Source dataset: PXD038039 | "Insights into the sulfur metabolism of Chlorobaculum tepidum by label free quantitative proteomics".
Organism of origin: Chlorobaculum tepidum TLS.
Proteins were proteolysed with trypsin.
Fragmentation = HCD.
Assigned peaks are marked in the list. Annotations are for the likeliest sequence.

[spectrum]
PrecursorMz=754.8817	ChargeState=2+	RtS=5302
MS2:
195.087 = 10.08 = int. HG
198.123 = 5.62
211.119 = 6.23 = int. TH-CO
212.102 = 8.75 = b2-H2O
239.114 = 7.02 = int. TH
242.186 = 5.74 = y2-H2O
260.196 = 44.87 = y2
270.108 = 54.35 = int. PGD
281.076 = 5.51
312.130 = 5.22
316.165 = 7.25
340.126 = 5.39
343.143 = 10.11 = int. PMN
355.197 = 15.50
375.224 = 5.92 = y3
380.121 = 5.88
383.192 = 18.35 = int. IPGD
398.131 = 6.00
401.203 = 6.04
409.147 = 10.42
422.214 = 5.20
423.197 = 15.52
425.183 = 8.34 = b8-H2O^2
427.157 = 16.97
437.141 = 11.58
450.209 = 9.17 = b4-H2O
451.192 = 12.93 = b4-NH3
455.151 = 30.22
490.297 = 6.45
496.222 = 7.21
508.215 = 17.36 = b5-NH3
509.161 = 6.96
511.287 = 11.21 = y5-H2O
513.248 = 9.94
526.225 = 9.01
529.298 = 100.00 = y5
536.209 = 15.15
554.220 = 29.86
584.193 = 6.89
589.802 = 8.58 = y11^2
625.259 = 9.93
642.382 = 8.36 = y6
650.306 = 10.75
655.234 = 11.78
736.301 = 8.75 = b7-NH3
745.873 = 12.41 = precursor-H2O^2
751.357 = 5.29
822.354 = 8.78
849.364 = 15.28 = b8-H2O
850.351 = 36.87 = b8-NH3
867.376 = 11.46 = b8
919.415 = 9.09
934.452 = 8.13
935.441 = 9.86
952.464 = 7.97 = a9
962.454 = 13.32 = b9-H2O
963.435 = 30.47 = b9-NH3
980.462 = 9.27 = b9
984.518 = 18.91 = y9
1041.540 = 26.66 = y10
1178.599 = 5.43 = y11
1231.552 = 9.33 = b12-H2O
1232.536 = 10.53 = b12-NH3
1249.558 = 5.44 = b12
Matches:
#1 QTTHGPMNIPGDLK - 99%
PTMs: none | Formula: C64H105N19O21S | Theoretical neutral mass: 1507.7453 Da | Mass error: +2.3 ppm | From protein: Peroxiredoxin (CT1747, Q8KBN8) | Protein's organism: Chlorobaculum tepidum